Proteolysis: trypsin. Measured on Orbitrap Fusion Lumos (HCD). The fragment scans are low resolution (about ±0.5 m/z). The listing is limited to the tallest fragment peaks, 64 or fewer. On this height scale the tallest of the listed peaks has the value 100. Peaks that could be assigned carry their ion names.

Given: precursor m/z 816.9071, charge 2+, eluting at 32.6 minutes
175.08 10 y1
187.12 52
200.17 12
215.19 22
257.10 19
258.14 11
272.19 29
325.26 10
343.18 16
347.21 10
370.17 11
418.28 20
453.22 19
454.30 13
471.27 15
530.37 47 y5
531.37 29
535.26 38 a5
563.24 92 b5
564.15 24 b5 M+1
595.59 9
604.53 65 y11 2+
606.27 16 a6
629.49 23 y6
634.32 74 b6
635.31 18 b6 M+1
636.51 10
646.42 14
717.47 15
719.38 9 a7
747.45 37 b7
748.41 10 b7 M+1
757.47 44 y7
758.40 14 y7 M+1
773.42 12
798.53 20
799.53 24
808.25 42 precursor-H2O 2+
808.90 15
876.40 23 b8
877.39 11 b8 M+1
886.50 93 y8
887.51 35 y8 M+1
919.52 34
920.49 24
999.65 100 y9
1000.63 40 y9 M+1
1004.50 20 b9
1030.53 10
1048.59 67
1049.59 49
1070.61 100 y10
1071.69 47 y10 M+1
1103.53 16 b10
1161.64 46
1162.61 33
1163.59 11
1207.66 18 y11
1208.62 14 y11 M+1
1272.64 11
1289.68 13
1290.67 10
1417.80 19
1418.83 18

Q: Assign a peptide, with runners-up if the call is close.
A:
- [Gln->pyro-Glu]-QNAEHAIEQVGGQLR | 99%

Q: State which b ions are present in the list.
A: b5, b6, b7, b8, b9 and b10.